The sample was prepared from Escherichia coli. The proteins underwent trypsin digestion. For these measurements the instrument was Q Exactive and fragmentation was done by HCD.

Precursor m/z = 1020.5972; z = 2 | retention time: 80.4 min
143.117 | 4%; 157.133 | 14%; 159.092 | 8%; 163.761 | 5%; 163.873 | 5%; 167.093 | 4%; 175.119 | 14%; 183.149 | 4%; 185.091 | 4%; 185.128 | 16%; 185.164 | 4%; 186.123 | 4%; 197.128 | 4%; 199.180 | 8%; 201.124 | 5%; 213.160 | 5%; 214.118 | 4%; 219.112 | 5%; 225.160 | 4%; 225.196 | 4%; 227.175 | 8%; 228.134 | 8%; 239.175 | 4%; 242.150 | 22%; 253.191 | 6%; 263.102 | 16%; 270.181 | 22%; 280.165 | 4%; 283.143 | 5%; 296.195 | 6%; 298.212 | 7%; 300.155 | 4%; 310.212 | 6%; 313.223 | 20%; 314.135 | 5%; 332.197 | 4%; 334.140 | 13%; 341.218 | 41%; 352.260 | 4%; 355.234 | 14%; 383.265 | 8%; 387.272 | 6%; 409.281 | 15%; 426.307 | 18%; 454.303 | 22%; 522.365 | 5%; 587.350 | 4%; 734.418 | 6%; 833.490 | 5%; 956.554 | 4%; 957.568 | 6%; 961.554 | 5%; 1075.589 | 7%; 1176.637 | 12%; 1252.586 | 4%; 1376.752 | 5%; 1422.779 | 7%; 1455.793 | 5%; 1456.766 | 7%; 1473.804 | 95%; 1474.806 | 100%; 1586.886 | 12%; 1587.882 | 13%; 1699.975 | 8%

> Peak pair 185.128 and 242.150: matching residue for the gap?
Gap 57.022: glycine (G), residue mass 57.021.

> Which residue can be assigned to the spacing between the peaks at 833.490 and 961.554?
Observed difference: 128.064. Matching residue: glutamine (Q). Residue mass: 128.059.

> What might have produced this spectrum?
AIGVLLPSLTNQVFAEVLR
P(correct): 0.99

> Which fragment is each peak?
- y_1, 175.119
- y_3, 387.272
- y_5, 587.350
- y_6, 734.418
- y_7, 833.490
- y_8, 961.554
- y_9, 1075.589
- y_10, 1176.637
- y_12, 1376.752
- y_13, 1473.804
- y_14, 1586.886
- y_15, 1699.975
- b_2, 185.128
- b_3, 242.150
- b_4, 341.218
- b_5, 454.303
- y_13-H2O, 1455.793
- y_13-NH3, 1456.766
- a_2, 157.133
- a_4, 313.223
- a_5, 426.307
- PS internal, 185.091
- VL-CO internal, 185.164
- LL-CO internal, 199.180
- SL internal, 201.124
- VL internal, 213.160
- FA internal, 219.112
- LL internal, 227.175
- QV internal, 228.134
- IGV internal, 270.181
- AEV internal, 300.155
- IGVL internal, 383.265
- y_13+i, 1474.806
- y_14+i, 1587.882

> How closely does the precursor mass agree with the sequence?
Since the calculated m/z is 1020.5962, the error works out to +0.9 ppm.

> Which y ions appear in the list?
y1, y3, y5, y6, y7, y8, y9, y10, y12, y13, y14 and y15.